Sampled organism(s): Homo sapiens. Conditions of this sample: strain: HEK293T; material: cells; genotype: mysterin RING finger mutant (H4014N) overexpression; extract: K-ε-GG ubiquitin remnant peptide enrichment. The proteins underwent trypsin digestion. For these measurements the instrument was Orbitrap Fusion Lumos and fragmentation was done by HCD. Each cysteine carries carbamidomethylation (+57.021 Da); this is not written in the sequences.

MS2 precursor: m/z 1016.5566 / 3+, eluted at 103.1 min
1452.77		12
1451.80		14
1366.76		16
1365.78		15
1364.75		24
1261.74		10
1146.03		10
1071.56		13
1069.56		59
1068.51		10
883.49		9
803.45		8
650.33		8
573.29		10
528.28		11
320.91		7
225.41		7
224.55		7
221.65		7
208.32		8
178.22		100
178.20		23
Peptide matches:
1. NADKVLELMNK[GG]LLSPVVPQISAPQSNK (0.60)
Neutral mass: 3046.648 Da
Peak identities:
y5 573.29
y10 1069.56
y13 1364.75
y14 1451.80
b5 528.28
b8 883.49
y24-NH3++ 1365.78